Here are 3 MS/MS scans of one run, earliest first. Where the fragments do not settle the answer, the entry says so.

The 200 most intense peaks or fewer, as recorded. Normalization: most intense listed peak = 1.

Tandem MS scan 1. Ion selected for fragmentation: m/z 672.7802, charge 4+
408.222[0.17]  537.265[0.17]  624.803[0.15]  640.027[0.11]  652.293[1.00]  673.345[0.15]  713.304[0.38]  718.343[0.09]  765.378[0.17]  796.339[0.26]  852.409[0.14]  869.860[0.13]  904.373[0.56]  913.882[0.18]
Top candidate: S(ph)QEEPKDTFEHDPSESIDEFNK (70%) / SQEEPKDT(ph)FEHDPSESIDEFNK (10%) / SQEEPKDTFEHDPS(ph)ESIDEFNK (10%)
Fragment matches under the best match: 408.222 is y(3); 537.265 is y(4); 652.293 is y(5); 713.304 is b(12)-H3PO4^2; 718.343 is int(PKDTFE); 765.378 is y(6); 796.339 is b(7)-H3PO4; 852.409 is y(7); 869.860 is b(15)-H3PO4^2

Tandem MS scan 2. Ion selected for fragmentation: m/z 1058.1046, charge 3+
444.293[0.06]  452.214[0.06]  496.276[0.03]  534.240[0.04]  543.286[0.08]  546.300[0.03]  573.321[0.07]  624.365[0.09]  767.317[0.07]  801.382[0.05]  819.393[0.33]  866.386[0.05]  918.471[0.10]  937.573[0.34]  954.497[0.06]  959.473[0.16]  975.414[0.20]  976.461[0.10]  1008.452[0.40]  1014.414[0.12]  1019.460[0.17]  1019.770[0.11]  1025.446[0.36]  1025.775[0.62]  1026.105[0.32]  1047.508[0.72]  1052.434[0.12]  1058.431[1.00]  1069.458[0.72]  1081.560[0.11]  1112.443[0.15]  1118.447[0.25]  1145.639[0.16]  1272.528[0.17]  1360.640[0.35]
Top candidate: REFITGDVEPTDAESEWHS(ph)ENEEEEK (80%) / REFITGDVEPTDAES(ph)EWHSENEEEEK (10%)
Fragment matches under the best match: 534.240 is y(4); 546.300 is b(4); 801.382 is b(7)-H2O; 819.393 is b(7); 918.471 is b(8); 1014.414 is y(17)-H3PO4^2; 1025.446 is precursor-H3PO4^3; 1025.775 is precursor-H3PO4^3 iso1; 1026.105 is precursor-H3PO4^3 iso2; 1047.508 is b(9); 1052.434 is precursor-NH3^3; 1112.443 is y(9)-H3PO4; 1360.640 is b(12)

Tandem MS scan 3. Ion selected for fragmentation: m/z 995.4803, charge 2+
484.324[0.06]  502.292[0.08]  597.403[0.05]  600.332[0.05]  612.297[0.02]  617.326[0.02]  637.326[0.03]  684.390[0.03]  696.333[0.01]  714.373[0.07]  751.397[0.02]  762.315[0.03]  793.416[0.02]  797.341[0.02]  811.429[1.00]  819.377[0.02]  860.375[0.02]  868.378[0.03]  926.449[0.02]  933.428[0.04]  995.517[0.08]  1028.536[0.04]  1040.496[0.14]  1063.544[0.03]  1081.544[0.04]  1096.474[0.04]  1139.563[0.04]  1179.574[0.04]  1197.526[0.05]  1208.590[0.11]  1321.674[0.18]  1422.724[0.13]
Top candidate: VLAGETLS(ph)VNDPPDVLDR (99%)
Fragment matches: 502.292 is y(4); 617.326 is y(5); 684.390 is b(7); 714.373 is y(6); 793.416 is y(7)-H2O; 811.429 is y(7); 926.449 is y(8); 1040.496 is y(9); 1081.544 is b(11)-H3PO4; 1139.563 is y(10); 1208.590 is y(11)-H3PO4; 1321.674 is y(12)-H3PO4; 1422.724 is y(13)-H3PO4

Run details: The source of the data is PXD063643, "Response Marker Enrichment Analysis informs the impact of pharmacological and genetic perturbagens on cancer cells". The sample analysed here came from Homo sapiens. Digestion was done with trypsin. Run on Q Exactive.